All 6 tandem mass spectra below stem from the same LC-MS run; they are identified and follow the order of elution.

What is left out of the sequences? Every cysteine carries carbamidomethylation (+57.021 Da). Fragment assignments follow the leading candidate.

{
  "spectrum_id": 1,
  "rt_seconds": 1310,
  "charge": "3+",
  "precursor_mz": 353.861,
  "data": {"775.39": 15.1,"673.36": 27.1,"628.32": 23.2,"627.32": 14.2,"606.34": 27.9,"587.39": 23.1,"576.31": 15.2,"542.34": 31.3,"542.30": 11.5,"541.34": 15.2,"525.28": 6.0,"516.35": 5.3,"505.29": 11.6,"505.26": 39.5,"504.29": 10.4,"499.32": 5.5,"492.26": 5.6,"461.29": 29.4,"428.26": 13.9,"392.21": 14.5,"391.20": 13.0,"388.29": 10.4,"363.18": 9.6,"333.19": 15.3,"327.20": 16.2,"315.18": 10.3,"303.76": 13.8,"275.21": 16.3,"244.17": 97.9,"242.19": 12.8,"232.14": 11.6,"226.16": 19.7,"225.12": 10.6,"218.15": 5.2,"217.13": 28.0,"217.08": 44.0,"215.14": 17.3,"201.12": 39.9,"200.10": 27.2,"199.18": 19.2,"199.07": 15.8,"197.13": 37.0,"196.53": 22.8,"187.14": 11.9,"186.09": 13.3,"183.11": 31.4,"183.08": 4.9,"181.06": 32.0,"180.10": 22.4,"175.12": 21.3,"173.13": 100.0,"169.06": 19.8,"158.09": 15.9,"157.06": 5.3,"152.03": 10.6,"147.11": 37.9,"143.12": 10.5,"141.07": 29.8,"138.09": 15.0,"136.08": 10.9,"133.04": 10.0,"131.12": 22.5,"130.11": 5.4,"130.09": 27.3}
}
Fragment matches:
y1	147.11
y2	275.21
y3	388.29
y4	516.35
y5	587.39
y1-NH3	130.09
y4-NH3	499.32
a2	217.08
Putative peptide: DEEVAQLKK
Conf.: probable
Backbone bonds with an ion: 5 of 8
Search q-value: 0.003
Protein match: L-lactate dehydrogenase (LDHB, A0A3Q2LJK9)
Neutral mass: 1058.561 Da

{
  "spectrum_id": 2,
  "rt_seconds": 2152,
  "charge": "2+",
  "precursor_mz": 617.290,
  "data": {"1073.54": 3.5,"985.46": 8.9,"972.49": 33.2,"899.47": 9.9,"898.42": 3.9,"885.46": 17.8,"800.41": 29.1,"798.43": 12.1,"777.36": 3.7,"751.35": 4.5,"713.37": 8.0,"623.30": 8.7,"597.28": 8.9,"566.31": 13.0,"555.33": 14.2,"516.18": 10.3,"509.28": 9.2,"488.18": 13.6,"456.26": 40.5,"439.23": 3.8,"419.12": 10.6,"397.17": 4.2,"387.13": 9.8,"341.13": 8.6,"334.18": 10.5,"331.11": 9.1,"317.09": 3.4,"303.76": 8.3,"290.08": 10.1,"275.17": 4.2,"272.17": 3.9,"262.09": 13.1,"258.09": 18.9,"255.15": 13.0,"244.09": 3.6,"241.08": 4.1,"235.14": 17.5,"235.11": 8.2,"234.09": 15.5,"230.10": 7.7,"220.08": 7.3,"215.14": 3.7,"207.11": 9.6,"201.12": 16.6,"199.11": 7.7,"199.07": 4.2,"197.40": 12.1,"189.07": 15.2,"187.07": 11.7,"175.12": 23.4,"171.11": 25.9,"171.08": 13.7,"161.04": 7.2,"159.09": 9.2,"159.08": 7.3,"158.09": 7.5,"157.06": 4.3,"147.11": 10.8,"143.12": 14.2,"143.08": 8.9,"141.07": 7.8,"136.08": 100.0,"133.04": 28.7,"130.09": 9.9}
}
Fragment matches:
y1	175.12
y2	272.17
y4	456.26
y5	555.33
y7	798.43
y8	885.46
y9	972.49
y10	1073.54
b2	262.09
y1-NH3	158.09
y2-NH3	255.15
y4-NH3	439.23
b3-H2O	331.11
a1	133.04
a2	234.09
immonium W	159.09
Putative peptide: CTSSGWVPSPR
Conf.: confident
Backbone bonds with an ion: 8 of 10
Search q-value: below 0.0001
Neutral mass: 1232.565 Da
Looks chimeric with: VAYVSFGPHAGK (2+, m/z 616.83): y1 147.11, b2 171.11, y3 275.17, b3 334.18, y5 509.28, y6 566.31, y7 713.37, y8 800.41

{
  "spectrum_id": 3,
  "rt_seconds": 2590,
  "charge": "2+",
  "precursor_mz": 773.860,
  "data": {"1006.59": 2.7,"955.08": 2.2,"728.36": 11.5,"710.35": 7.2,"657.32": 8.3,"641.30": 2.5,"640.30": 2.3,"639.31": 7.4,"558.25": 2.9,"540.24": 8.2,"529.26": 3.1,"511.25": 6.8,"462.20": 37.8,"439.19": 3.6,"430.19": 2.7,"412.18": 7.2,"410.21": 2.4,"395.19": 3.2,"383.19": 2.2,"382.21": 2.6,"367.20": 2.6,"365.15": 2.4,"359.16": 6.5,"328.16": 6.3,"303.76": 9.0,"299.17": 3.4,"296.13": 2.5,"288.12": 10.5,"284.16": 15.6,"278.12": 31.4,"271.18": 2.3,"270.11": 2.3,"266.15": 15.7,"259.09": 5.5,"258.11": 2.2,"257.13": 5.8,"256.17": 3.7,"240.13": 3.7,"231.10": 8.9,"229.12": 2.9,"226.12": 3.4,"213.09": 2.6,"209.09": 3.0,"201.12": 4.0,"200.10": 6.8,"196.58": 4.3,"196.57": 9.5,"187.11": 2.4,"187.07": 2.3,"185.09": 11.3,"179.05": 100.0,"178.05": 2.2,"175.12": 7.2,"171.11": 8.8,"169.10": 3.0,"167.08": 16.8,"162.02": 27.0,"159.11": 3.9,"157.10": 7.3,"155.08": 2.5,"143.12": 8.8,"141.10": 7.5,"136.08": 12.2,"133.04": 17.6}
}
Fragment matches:
y1	179.05
y2	278.12
y3	365.15
y4	462.20
b2	171.11
b6	529.26
b7	657.32
b8	728.36
b4-H2O	383.19
b6-H2O	511.25
b7-H2O	639.31
b8-H2O	710.35
a2	143.12
int PS-CO	157.10
int SV-CO	159.11
int PS-H2O	167.08
int SV-H2O	169.10
int PS	185.09
int EG	187.07
int SV	187.11
int AQ	200.10
int VT	201.12
int TE-H2O	213.09
int VE	229.12
int TE	231.10
int GAQ	257.13
int EGA	258.11
int EE	259.09
int PSV-H2O	266.15
int TEG-H2O	270.11
int PSV	284.16
int TEG	288.12
int QAV	299.17
int GAQA	328.16
int TEGA	359.16
immonium C(cam)	133.04
Putative peptide: AVTEGAQAVEEPSVC
Conf.: confident
Backbone bonds with an ion: 8 of 14
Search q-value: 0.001
Neutral mass: 1545.705 Da

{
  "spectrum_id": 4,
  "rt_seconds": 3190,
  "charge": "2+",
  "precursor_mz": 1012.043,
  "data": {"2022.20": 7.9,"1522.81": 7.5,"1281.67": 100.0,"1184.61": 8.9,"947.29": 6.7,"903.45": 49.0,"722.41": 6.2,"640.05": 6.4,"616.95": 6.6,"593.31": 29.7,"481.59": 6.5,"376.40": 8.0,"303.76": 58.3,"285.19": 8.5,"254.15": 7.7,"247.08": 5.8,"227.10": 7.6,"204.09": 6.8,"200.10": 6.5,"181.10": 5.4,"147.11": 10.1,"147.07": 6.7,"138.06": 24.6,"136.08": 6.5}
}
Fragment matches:
y1	147.11
y9	903.45
y12	1184.61
y13	1281.67
y16	1522.81
b3	200.10
int PE	227.10
Putative peptide: AGALSTGALPPLAPEGESVASK
Conf.: probable
Backbone bonds with an ion: 6 of 21
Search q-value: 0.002
Protein match: Latent-transforming growth factor beta-binding protein 3 (LTBP3, A0A3Q2H138)
Neutral mass: 2022.071 Da

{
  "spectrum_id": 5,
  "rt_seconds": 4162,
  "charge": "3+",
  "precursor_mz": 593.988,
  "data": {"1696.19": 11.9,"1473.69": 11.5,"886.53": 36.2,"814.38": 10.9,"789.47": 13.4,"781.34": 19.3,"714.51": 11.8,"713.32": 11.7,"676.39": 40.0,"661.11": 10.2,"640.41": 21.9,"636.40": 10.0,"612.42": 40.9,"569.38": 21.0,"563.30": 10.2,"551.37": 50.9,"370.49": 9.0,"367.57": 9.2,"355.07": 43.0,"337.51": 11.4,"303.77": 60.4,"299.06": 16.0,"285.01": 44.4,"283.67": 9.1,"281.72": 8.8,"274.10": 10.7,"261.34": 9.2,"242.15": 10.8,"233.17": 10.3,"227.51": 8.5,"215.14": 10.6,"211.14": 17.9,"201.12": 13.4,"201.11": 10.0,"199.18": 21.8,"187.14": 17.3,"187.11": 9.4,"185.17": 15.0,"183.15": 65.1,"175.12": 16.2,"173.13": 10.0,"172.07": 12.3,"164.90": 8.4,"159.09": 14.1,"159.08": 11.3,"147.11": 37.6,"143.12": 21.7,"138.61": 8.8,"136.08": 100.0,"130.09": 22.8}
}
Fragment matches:
y1	147.11
y5	563.30
y6	676.39
y7	789.47
y8	886.53
b2	172.07
b8	781.34
y1-NH3	130.09
Putative peptide: NGGLGHMNIPLLSDLTK
Conf.: probable
Backbone bonds with an ion: 7 of 16
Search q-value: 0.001
Protein match: Thioredoxin-dependent peroxide reductase, mitochondrial (PRDX3, F6Z7J2)
Neutral mass: 1778.942 Da

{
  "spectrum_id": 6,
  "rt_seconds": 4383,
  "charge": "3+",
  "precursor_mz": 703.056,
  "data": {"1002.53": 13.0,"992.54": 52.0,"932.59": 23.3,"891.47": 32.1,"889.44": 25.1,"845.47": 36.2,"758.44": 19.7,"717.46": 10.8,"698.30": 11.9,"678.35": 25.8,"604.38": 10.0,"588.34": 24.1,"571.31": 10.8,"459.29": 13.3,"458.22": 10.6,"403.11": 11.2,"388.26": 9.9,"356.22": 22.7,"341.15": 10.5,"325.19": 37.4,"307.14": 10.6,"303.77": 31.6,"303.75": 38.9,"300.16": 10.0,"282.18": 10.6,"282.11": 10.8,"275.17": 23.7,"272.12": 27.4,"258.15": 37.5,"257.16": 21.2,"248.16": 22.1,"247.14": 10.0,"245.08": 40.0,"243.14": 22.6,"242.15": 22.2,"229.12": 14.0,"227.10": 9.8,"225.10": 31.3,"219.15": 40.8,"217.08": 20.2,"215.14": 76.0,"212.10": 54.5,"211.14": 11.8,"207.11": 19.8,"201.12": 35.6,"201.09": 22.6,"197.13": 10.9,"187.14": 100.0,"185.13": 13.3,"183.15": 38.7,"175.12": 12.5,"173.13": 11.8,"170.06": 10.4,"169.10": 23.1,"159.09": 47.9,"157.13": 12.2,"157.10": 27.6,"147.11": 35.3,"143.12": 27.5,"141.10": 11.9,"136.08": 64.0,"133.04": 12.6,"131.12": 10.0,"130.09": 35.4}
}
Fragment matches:
y1	147.11
y2	275.17
y3	388.26
y4	459.29
y5	588.34
y7	758.44
y8	845.47
y9	992.54
b2	215.14
b6	678.35
b8	889.44
b9	1002.53
y1-NH3	130.09
y2-H2O	257.16
y2-NH3	258.15
y5-NH3	571.31
b2-H2O	197.13
a2	187.14
int GIE	300.16
int PNL	325.19
immonium Y	136.08
Putative peptide: TIVNYSPNLIFSGIEAIQK
Conf.: confident
Backbone bonds with an ion: 12 of 18
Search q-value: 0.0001
Neutral mass: 2106.146 Da

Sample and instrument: The sample was prepared from Equus caballus. Conditions of this sample: material: dental pulp of cheek tooth; extract: guanidine hydrochloride extract. Proteins were subjected to digestion with trypsin. Run on Q Exactive HF.